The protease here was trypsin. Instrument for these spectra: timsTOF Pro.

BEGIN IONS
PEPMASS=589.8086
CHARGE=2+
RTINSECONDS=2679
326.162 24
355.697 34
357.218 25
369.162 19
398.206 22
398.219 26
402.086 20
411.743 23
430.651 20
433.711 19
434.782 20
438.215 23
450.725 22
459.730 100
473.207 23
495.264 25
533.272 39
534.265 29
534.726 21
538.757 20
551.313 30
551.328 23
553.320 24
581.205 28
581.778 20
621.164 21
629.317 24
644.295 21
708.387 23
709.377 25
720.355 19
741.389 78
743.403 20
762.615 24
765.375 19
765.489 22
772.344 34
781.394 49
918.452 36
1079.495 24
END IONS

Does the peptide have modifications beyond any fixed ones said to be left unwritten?
No, there is none to report.

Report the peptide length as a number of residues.
9 amino acid residues.

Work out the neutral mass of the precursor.
1177.603 Da, which is the difference m/z − 1.00728 multiplied by 2.

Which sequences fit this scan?
LFHETLYQK
How sure: 0.98

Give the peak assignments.
y7^2	459.730
b6	741.389
y6	781.394
y8^2	533.272
y7	918.452
y4	551.313
b3	398.219
y7-18^2	450.725

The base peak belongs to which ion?
You are looking at y7^2 at m/z 459.730, which corresponds to the last 7 residues (HETLYQK), charge 2+.